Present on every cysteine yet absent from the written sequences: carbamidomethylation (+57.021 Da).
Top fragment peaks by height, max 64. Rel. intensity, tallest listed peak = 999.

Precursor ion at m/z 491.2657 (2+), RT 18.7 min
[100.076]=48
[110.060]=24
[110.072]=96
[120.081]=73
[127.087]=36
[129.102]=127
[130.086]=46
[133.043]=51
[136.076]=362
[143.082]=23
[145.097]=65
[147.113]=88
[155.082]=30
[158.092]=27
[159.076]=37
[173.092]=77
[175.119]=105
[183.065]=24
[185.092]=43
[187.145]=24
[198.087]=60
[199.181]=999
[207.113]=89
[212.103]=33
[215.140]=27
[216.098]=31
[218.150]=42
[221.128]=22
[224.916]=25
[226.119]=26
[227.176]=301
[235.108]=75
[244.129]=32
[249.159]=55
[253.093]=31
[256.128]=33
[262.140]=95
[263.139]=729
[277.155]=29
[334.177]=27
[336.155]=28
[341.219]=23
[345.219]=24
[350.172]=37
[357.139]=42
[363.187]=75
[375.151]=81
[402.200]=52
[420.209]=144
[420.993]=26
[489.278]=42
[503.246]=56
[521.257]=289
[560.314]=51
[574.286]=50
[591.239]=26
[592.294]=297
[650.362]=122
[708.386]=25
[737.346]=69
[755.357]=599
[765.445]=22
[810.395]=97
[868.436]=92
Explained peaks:
y1 +K 147.113
y2 +D 262.140
y3 +T 363.187
y4 +G 420.209
y5 +T 521.257
y6 +A 592.294
y7 +Y 755.357
y8 +L 868.436
b2 +LL 227.176
y1-H2O 129.102
y1-NH3 130.086
y2-H2O 244.129
y4-H2O 402.200
y5-H2O 503.246
y6-H2O 574.286
y7-H2O 737.346
a2 199.181
int. AT-CO 145.097
int. AT-H2O 155.082
int. TG 159.076
int. AT 173.092
int. YA-CO 207.113
int. YA 235.108
int. LY-CO 249.159
int. LY 277.155
int. YAT 336.155
int. TGTD 375.151
immonium Y 136.076
Candidates, best first:
1. LLYATGTDK 99%
PTMs: none
Chemical formula: C44H72N10O15
Monoisotopic mass: 980.5179 Da
Error: -1.0 ppm
Source protein: Uncharacterized protein (CHLRE_04g217914v5, A0A2K3DTF4)
Protein positions: 521-529

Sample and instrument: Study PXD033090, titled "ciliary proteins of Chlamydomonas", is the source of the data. The sample was prepared from Chlamydomonas reinhardtii. Recorded for this sample: strain: 21gr (CC-1690, mt+); genotype: wild type; material: cilia. The protein sample was treated with trypsin for digestion. These are HCD spectra acquired on Q Exactive HF.